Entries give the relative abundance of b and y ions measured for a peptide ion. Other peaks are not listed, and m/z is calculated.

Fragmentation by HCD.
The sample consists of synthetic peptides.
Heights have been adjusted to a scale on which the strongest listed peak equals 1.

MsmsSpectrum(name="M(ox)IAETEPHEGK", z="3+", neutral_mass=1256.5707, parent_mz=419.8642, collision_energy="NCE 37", peaks=[
    (147.113, 0.195, "y_1"),
    (204.134, 0.220, "y_2"),
    (235.622, 0.112, "y_4 2+"),
    (261.127, 0.135, "b_2"),
    (284.148, 0.259, "y_5 2+"),
    (332.164, 0.076, "b_3"),
    (333.177, 0.332, "y_3"),
    (470.236, 0.553, "y_4"),
    (567.289, 1.000, "y_5"),
    (696.331, 0.048, "y_6"),
    (797.379, 0.149, "y_7"),
    (926.421, 0.018, "y_8"),
    (997.458, 0.017, "y_9")
])

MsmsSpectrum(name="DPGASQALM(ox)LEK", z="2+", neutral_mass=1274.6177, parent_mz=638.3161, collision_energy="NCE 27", peaks=[
    (147.113, 0.191, "y_1"),
    (213.087, 0.359, "b_2"),
    (270.108, 0.847, "b_3"),
    (276.155, 0.121, "y_2"),
    (341.146, 0.748, "b_4"),
    (389.239, 0.181, "y_3"),
    (424.731, 0.012, "y_7 2+"),
    (428.178, 0.238, "b_5"),
    (468.247, 0.040, "y_8 2+"),
    (503.766, 0.006, "y_9 2+"),
    (532.276, 0.027, "y_10 2+"),
    (536.275, 0.224, "y_4"),
    (556.236, 0.122, "b_6"),
    (580.803, 0.745, "y_11 2+"),
    (627.273, 0.153, "b_7"),
    (649.359, 0.238, "y_5"),
    (720.396, 0.394, "y_6"),
    (740.357, 0.116, "b_8"),
    (848.455, 0.256, "y_7"),
    (887.393, 0.072, "b_9"),
    (935.487, 1.000, "y_8"),
    (1000.477, 0.056, "b_10"),
    (1006.524, 0.191, "y_9"),
    (1063.545, 0.335, "y_10"),
    (1129.519, 0.058, "b_11")
])

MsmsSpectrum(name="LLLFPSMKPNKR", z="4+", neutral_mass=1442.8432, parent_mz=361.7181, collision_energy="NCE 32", peaks=[
    (175.119, 0.169, "y_1"),
    (227.175, 0.497, "b_2"),
    (257.658, 0.034, "y_4 2+"),
    (303.214, 0.027, "y_2"),
    (319.848, 0.130, "y_8 3+"),
    (321.706, 0.109, "y_5 2+"),
    (340.259, 0.102, "b_3"),
    (387.226, 0.057, "y_6 2+"),
    (417.257, 0.035, "y_3"),
    (430.742, 0.283, "y_7 2+"),
    (479.269, 0.338, "y_8 2+"),
    (487.328, 0.009, "b_4"),
    (514.304, 1.000, "b_9 2+"),
    (514.310, 1.000, "y_4"),
    (552.803, 0.048, "y_9 2+"),
    (609.345, 0.006, "y_10 2+"),
    (642.405, 0.199, "y_5"),
    (773.445, 0.134, "y_6"),
    (860.477, 0.160, "y_7"),
    (957.530, 0.026, "y_8")
])

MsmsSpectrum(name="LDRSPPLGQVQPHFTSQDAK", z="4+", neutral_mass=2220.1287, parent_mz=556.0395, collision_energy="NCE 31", peaks=[
    (147.113, 0.160, "y_1"),
    (218.150, 0.217, "y_2"),
    (229.118, 0.037, "b_2"),
    (285.156, 1.000, "b_5 2+"),
    (333.177, 0.027, "y_3"),
    (333.682, 0.753, "b_6 2+"),
    (385.219, 0.042, "b_3"),
    (390.224, 0.053, "b_7 2+"),
    (418.735, 0.039, "b_8 2+"),
    (467.225, 0.068, "y_8 2+"),
    (472.251, 0.173, "b_4"),
    (482.764, 0.050, "b_9 2+"),
    (515.751, 0.315, "y_9 2+"),
    (519.267, 0.037, "y_14 3+"),
    (532.298, 0.022, "b_10 2+"),
    (548.267, 0.066, "y_5"),
    (569.304, 0.103, "b_5"),
    (579.781, 0.038, "y_10 2+"),
    (629.315, 0.167, "y_11 2+"),
    (630.327, 0.063, "b_17 3+"),
    (649.315, 0.084, "y_6"),
    (666.357, 0.064, "b_6"),
    (693.344, 0.055, "y_12 2+"),
    (703.355, 0.061, "y_19 3+"),
    (721.855, 0.576, "y_13 2+"),
    (778.397, 0.153, "y_14 2+"),
    (779.441, 0.116, "b_7"),
    (796.384, 0.080, "y_7"),
    (826.923, 0.061, "y_15 2+"),
    (836.462, 0.055, "b_8"),
    (837.442, 0.029, "b_15 2+"),
    (933.442, 0.028, "y_8"),
    (964.521, 0.041, "b_9"),
    (1030.495, 0.301, "y_9"),
    (1158.554, 0.020, "y_10")
])

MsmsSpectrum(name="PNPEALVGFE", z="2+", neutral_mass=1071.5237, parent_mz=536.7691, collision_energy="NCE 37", peaks=[
    (148.060, 1.000, "y_1"),
    (212.103, 0.544, "b_2"),
    (295.129, 0.550, "y_2"),
    (352.150, 0.036, "y_3"),
    (438.198, 0.203, "b_4"),
    (509.235, 0.446, "b_5"),
    (622.320, 0.481, "b_6"),
    (778.409, 0.053, "b_8")
])

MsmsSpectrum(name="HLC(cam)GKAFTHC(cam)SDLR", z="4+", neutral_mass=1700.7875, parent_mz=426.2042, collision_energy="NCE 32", peaks=[
    (175.119, 0.296, "y_1"),
    (251.150, 0.256, "b_2"),
    (288.203, 1.000, "y_2"),
    (298.652, 0.032, "b_5 2+"),
    (325.650, 0.085, "y_5 2+"),
    (334.171, 0.037, "b_6 2+"),
    (351.508, 0.047, "b_9 3+"),
    (394.179, 0.126, "y_6 2+"),
    (403.230, 0.120, "y_3"),
    (407.705, 0.049, "b_7 2+"),
    (444.703, 0.141, "y_7 2+"),
    (458.229, 0.069, "b_8 2+"),
    (468.202, 0.137, "b_4"),
    (472.205, 0.168, "b_12 3+"),
    (484.555, 0.046, "y_12 3+"),
    (490.262, 0.284, "y_4"),
    (518.237, 0.091, "y_8 2+"),
    (522.250, 0.064, "y_13 3+"),
    (526.758, 0.151, "b_9 2+"),
    (553.756, 0.155, "y_9 2+"),
    (646.314, 0.036, "y_11 2+"),
    (650.290, 0.435, "b_11 2+"),
    (650.293, 0.435, "y_5"),
    (726.330, 0.040, "y_12 2+"),
    (787.352, 0.087, "y_6"),
    (888.399, 0.045, "y_7")
])

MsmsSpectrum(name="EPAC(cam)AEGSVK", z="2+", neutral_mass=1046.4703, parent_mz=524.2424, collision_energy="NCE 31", peaks=[
    (147.113, 0.273, "y_1"),
    (246.181, 0.154, "y_2"),
    (333.213, 0.073, "y_3"),
    (375.676, 0.320, "y_7 2+"),
    (390.235, 0.453, "y_4"),
    (411.195, 0.196, "y_8 2+"),
    (459.721, 0.249, "y_9 2+"),
    (519.277, 0.483, "y_5"),
    (590.314, 1.000, "y_6"),
    (750.345, 0.417, "y_7"),
    (802.304, 0.012, "b_8"),
    (821.382, 0.437, "y_8"),
    (918.435, 0.010, "y_9")
])